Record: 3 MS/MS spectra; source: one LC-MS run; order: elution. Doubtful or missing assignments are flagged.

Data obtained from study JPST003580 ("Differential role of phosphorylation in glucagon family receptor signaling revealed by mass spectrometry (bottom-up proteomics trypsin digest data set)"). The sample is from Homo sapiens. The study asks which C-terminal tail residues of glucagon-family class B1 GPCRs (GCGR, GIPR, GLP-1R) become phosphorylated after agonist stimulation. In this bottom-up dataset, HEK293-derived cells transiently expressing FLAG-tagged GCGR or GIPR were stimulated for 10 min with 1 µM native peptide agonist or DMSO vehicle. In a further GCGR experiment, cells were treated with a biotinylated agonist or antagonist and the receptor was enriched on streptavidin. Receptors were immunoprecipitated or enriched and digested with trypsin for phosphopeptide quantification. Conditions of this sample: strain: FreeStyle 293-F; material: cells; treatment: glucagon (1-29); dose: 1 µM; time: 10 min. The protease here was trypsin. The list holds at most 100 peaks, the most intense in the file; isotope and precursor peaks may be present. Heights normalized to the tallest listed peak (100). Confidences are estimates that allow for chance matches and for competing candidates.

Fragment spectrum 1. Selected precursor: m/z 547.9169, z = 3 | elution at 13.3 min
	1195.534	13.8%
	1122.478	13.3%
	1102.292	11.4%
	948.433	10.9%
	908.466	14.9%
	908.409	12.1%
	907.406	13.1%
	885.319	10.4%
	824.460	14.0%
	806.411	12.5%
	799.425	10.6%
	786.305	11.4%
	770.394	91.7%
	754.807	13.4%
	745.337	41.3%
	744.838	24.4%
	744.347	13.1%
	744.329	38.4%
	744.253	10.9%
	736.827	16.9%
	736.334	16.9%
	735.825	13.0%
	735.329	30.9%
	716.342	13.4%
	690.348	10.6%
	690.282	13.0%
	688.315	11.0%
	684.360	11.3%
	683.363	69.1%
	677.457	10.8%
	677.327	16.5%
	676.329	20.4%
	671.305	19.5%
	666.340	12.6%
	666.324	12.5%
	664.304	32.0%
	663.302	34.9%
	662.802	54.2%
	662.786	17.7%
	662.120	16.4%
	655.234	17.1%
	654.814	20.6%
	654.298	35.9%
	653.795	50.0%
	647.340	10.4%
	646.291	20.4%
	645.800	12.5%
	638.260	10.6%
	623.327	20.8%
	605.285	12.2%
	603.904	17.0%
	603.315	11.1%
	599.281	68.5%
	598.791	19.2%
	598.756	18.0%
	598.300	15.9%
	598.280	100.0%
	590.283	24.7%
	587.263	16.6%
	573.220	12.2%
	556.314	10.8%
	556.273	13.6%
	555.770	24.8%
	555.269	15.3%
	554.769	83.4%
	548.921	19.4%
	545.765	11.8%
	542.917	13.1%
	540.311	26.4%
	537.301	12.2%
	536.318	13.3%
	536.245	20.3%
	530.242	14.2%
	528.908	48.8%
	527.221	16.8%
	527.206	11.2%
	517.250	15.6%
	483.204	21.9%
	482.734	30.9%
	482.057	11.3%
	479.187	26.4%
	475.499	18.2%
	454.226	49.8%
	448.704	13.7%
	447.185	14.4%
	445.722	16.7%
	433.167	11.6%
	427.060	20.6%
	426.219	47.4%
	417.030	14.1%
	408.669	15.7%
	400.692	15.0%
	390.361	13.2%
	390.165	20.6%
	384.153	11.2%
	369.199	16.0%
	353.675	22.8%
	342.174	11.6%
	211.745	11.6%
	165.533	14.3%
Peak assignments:
y2 +H(cam)R	369.199
y3 +G	426.219
y6 +SGL	683.363
y7 +S	770.394
y8++ +H	454.226
y9++ +G	482.734
y11++ +GS	554.769
y12 +S	1195.534
y12++	598.280
y13++ +E	662.802
y14++ +Y	744.329
y15+++ +P	528.908
b4	447.185
y6-NH3	666.324
y8-NH3++	445.722
y10-H2O++	517.250
y11-H2O++	545.765
y13-H2O++	653.795
y14-H2O++	735.329
b6-H2O	573.220
internal PYE	390.165
y11++ 13C	555.269
y13-H2O++ 13C	654.298
y13++ 13C	663.302
y14-H2O++ 13C	735.825
Matches:
1. GPYESGSGHSSGLGH(cam)R 75%

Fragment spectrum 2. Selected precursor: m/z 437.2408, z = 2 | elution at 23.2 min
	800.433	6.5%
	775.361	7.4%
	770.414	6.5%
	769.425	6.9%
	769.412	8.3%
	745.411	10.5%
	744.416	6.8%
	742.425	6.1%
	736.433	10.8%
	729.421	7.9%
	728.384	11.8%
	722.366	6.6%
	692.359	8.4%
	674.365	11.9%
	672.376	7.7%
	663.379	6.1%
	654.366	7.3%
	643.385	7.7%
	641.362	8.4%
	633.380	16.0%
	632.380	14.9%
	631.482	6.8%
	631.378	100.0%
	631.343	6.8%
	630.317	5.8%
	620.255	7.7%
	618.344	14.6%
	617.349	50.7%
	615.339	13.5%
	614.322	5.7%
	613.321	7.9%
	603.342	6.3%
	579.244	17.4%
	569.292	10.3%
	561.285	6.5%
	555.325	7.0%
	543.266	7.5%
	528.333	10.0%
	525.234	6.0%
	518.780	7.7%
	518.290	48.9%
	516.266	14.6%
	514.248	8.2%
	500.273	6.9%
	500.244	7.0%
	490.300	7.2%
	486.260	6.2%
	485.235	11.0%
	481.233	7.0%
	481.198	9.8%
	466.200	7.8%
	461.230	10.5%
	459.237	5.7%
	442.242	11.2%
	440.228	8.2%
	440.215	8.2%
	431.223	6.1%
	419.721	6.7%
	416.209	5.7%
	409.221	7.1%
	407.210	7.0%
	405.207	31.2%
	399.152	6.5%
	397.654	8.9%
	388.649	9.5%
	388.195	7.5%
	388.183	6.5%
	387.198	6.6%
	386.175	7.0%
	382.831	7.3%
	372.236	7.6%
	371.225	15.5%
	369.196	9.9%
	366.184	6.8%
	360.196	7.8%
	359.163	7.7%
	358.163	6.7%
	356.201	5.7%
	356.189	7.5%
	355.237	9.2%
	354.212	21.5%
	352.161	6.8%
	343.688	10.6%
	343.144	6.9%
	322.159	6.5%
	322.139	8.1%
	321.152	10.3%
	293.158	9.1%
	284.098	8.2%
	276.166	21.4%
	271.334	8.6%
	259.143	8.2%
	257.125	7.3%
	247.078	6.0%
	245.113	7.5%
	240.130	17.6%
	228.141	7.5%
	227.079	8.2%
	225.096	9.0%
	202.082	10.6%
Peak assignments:
y4	518.290
y5 +L	631.378
y6 +N	745.411
b3 +(cam)-ANL	356.189
b4 +E	485.235
b5 +K	613.321
y4-H2O	500.273
y6-NH3	728.384
b2-H2O	225.096
internal LEK	371.225
b5 13C	614.322
y5 13C	632.380
Matches:
1. (cam)-ANLEKNK 65%
2. NQLLETR 10%

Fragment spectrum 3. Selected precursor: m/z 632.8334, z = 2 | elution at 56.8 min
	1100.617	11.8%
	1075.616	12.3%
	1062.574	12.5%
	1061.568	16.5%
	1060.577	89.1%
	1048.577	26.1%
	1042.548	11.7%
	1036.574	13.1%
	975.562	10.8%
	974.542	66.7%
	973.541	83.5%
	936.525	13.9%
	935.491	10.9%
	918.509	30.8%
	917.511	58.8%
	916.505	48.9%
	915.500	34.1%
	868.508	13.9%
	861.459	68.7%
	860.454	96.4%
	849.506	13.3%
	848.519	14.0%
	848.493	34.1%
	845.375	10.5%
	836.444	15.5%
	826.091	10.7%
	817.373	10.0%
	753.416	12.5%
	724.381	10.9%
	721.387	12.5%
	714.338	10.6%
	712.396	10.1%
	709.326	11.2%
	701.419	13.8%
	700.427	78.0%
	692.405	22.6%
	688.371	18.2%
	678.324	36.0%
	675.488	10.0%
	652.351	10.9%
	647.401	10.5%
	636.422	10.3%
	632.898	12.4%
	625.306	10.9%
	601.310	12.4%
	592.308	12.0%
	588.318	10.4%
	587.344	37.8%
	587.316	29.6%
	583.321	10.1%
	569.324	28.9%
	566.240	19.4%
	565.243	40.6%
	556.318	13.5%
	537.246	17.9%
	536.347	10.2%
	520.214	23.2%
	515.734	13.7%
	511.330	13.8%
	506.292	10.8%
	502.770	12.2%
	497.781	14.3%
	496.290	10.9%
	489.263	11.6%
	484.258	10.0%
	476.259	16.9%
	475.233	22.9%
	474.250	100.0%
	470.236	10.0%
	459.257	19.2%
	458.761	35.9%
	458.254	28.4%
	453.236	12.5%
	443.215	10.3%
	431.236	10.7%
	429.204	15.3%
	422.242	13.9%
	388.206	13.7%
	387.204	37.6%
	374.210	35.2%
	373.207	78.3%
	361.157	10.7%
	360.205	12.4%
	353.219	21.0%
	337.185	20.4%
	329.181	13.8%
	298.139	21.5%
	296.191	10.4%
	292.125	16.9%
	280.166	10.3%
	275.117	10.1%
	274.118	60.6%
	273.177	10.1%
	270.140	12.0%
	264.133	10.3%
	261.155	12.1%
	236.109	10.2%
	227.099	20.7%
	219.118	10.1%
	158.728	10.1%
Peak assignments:
y3 +PEK	373.207
y4 +T	474.250
y5 +L	587.344
y6 +I	700.427
y7 +C(cam)	860.454
y8 +L	973.541
y9 +S	1060.577
b2 +(cam)-FS	292.125
b4 +LC(cam)	565.243
b5 +I	678.324
y5-H2O	569.324
y9-H2O	1042.548
b2-H2O	274.118
b3-H2O	387.204
a2	264.133
a4	537.246
y3 13C	374.210
b3-H2O 13C	388.206
y7 13C	861.459
y8 13C	974.542
Matches:
1. (cam)-FSLC(cam)ILTPEK 90%
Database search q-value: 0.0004 | From protein: Myosin phosphatase Rho-interacting protein (MPRIP, Q6WCQ1) | Taxon: Homo sapiens